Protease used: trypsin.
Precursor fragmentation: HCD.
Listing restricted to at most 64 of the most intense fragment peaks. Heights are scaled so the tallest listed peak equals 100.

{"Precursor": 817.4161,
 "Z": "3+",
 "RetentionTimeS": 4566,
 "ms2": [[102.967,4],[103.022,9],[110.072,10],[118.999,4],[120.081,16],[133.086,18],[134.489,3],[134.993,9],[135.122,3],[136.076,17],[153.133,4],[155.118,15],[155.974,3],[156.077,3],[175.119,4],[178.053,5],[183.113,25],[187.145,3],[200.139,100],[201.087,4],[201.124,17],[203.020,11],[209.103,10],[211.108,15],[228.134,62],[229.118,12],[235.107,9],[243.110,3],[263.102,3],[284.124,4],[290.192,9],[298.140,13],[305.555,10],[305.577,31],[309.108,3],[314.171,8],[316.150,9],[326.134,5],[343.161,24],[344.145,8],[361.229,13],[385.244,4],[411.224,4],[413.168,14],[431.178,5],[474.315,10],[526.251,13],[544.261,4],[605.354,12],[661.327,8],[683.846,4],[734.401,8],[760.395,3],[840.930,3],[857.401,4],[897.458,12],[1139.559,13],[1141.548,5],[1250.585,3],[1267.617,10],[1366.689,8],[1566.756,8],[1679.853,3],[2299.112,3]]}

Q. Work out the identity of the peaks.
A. 153.13 [y_1+ +K[Label:13C(6)]] | 290.19 [y_2+ +H] | 361.23 [y_3+ +A] | 474.32 [y_4+ +I] | 605.35 [y_5+ +M] | 734.40 [y_6+ +E] | 897.46 [y_7+ +Y] | 1139.56 [y_9+ +NQ] | 1267.62 [y_10+ +Q] | 1366.69 [y_11+ +V] | 683.85 [y_11++] | 1566.76 [y_13+ +AE] | 1679.85 [y_14+ +I] | 228.13 [b_2+ +NL] | 343.16 [b_3+ +D] | 135.12 [y_1-H2O+] | 1250.59 [y_10-NH3+] | 211.11 [b_2-NH3+] | 326.13 [b_3-NH3+] | 200.14 [a_2+] | 183.11 [internal-SI-H2O] | 201.09 [internal-AE] | 201.12 [internal-SI] | 209.10 [internal-AH] | 229.12 [internal-LD] | 243.11 [internal-QN] | 298.14 [internal-LDS-H2O] | 314.17 [internal-IAE] | 316.15 [internal-LDS] | 344.15 [internal-DLD] | 385.24 [internal-SIIA] | 431.18 [internal-DLDS] | 110.07 [immonium H] | 136.08 [immonium Y]

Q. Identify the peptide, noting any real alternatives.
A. NLDLDSIIAEVQNQYEMIAHK[Label:13C(6)]
Reliability: 99%

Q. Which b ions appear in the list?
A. b2 and b3.